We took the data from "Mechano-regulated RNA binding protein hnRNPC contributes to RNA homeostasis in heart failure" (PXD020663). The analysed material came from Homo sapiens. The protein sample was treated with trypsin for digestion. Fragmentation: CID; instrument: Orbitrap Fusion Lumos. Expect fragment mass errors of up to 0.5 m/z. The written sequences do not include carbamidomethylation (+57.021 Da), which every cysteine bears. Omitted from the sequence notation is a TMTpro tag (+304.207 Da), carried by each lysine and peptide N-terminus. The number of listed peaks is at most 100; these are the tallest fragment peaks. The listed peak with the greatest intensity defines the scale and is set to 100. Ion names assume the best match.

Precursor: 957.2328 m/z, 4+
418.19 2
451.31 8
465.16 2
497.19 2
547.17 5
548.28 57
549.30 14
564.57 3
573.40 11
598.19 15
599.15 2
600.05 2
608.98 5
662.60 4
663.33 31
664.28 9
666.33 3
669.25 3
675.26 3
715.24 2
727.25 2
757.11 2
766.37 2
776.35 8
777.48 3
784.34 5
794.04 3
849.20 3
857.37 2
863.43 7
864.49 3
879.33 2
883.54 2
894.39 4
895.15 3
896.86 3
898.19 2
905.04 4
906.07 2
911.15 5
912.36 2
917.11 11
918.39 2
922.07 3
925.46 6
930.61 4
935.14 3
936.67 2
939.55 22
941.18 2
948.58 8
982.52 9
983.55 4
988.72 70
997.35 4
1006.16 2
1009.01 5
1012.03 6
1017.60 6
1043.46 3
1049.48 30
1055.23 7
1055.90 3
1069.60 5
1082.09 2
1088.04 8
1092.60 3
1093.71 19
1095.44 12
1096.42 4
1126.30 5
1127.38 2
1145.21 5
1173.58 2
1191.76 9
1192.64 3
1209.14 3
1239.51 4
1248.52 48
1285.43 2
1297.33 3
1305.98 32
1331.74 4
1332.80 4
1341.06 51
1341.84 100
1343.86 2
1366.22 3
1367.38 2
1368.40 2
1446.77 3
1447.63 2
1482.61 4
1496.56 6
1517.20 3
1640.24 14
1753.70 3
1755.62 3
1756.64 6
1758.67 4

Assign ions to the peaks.
y1 451.31, y2 548.28, y3 663.33, y4 776.35, y5 863.43, y8 2+ 573.40, y10 1331.74, y16 2+ 1009.01, y24 2+ 1366.22, b6 879.33, b8 1095.44, b19 2+ 1069.60, b21 2+ 1191.76, b22 2+ 1248.52, b23 2+ 1305.98, b24 2+ 1341.06, b26 2+ 1446.77, b30 2+ 1640.24, b5-NH3 715.24, b18-H2O 2+ 982.52, y2 13C 549.30, y3 13C 664.28, y4 13C 777.48, y5 13C 864.49, b8 13C 1096.42

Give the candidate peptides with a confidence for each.
NAAGNFSEPSDSSGAITARDEIDAPNASLDPK
Confidence in the match: confident

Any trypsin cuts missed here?
Missed sites: 1, after R19.